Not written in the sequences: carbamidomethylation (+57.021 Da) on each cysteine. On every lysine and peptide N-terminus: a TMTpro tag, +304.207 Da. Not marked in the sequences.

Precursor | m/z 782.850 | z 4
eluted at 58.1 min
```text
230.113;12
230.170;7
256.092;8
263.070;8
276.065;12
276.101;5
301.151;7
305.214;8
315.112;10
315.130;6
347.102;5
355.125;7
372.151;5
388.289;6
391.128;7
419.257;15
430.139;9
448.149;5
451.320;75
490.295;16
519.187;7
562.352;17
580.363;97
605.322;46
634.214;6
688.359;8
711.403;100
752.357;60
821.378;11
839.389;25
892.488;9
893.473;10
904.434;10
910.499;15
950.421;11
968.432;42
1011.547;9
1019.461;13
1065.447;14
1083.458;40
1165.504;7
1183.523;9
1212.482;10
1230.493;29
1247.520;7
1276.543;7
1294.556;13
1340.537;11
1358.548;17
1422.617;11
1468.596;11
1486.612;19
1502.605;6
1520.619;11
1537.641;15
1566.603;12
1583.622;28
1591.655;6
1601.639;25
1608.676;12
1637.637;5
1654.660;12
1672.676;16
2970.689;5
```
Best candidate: NADM(+15.99)SEDM(+15.99)QQDAVDCATQAMEK (confidence 0.99)
PTMs: oxidation on M4 and oxidation on M8 | Calculated monoisotopic mass: 3127.3699 Da | Matched intensity: 88% | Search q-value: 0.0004 | Protein's organism: Rattus norvegicus | Residues the ladder does not order: V13-A16, Q18-A19
Annotated peaks:
```text
230.113;12 TQ internal
230.170;7 ?
256.092;8 ?
263.070;8 DM(+15.99) internal
276.065;12 DC internal
276.101;5 M(+15.99)Q internal
301.151;7 ATQ internal
305.214;8 tag ion
315.112;10 ?
315.130;6 QDA internal
347.102;5 DCA internal
355.125;7 ?
372.151;5 QQD internal
388.289;6 ?
391.128;7 DM(+15.99)Q internal
419.257;15 b1
430.139;9 ?
448.149;5 DCAT internal
451.320;75 y1
490.295;16 b2
519.187;7 DM(+15.99)QQ internal
562.352;17 y2-H2O
580.363;97 y2
605.322;46 b3
634.214;6 ?
688.359;8 b4-CH4SO
711.403;100 y3
752.357;60 b4
821.378;11 b5-H2O
839.389;25 b5
892.488;9 y5-H2O
893.473;10 y5-NH3
904.434;10 b6-CH4SO
910.499;15 y5
950.421;11 b6-H2O
968.432;42 b6
1011.547;9 y6
1019.461;13 b7-CH4SO
1065.447;14 b7-H2O
1083.458;40 b7
1165.504;7 ?
1183.523;9 ?
1212.482;10 b8-H2O
1230.493;29 b8
1247.520;7 ?
1276.543;7 ?
1294.556;13 b9-CH4SO
1340.537;11 b9-H2O
1358.548;17 b9
1422.617;11 b10-CH4SO
1468.596;11 b10-H2O
1486.612;19 b10
1502.605;6 ?
1520.619;11 ?
1537.641;15 b11-CH4SO
1566.603;12 ?
1583.622;28 b11-H2O
1591.655;6 ?
1601.639;25 b11
1608.676;12 b12-CH4SO
1637.637;5 ?
1654.660;12 b12-H2O
1672.676;16 b12
2970.689;5 ?
```

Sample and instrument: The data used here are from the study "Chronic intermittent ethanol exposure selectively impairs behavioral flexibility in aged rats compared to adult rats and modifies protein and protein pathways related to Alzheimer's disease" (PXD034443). The sample was prepared from Rattus norvegicus. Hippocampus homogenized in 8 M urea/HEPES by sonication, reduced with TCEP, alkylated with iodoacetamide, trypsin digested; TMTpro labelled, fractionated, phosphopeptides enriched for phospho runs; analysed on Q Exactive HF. Sample conditions: material: hippocampus; time: aged (70 weeks old at start); tmt mix: ethanol gavage and water gavage rats; fraction: 6. Enzyme used for proteolysis: trypsin. The data come from Q Exactive HF.